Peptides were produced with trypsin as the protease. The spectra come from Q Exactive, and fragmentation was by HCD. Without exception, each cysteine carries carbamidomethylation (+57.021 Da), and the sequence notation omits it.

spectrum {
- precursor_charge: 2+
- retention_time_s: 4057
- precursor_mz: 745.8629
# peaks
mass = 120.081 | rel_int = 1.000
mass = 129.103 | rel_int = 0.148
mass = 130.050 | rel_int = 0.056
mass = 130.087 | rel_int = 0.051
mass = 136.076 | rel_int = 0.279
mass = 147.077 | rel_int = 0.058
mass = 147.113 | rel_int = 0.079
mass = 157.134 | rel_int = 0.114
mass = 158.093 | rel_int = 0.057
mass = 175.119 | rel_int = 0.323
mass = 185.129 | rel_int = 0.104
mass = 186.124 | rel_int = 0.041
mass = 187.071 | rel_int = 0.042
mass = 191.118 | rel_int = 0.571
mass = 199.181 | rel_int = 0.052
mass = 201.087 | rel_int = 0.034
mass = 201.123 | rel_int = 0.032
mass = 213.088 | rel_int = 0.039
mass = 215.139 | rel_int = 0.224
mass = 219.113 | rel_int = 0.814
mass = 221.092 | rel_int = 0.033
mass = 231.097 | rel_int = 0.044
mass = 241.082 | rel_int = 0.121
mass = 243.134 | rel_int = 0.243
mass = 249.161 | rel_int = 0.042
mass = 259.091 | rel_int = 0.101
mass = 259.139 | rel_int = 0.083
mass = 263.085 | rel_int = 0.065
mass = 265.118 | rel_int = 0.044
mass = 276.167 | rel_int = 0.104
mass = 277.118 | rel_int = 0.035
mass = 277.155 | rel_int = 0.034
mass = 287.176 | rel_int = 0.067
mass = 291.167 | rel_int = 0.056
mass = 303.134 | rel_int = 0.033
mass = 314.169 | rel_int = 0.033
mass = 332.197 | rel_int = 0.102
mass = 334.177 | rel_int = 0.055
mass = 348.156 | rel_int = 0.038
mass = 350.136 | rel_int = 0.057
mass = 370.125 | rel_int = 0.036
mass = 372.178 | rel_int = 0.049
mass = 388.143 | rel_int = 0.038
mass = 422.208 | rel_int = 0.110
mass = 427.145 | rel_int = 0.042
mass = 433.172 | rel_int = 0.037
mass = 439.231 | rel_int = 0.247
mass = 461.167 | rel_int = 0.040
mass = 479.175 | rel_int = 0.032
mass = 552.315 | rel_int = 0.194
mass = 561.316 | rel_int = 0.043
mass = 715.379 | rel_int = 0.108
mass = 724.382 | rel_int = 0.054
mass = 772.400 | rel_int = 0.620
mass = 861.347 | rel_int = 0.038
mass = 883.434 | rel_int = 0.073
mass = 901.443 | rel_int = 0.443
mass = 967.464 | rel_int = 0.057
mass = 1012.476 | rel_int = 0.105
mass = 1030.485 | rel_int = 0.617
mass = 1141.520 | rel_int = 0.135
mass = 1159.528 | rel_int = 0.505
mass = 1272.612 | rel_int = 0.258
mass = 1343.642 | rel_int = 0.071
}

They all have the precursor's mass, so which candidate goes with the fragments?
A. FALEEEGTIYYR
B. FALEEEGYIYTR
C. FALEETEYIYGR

B
Count of matched b and y ions: 10 for A, 13 for B and 8 for C.

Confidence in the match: 0.99
Fragment assignments: 120.081 -> imm F | 136.076 -> imm Y | 157.134 -> internal AL-CO | 158.093 -> y1-NH3 | 175.119 -> y1 | 185.129 -> internal AL | 187.071 -> internal EG | 191.118 -> a2 | 215.139 -> internal LE-CO | 219.113 -> b2 | 221.092 -> internal GY | 231.097 -> internal EE-CO | 241.082 -> internal EE-H2O | 243.134 -> internal LE | 249.161 -> internal YI-CO | 259.091 -> internal EE | 259.139 -> y2-NH3 | 265.118 -> internal YT | 276.167 -> y2 | 277.155 -> internal YI | 314.169 -> internal ALE | 332.197 -> b3 | 334.177 -> internal GYI | 350.136 -> internal EGY | 372.178 -> internal LEE | 422.208 -> y3-NH3 | 439.231 -> y3 | 479.175 -> internal EEGY | 552.315 -> y4 | 715.379 -> y5 | 772.400 -> y6 | 883.434 -> y7-H2O | 901.443 -> y7 | 1012.476 -> y8-H2O | 1030.485 -> y8 | 1141.520 -> y9-H2O | 1159.528 -> y9 | 1272.612 -> y10 | 1343.642 -> y11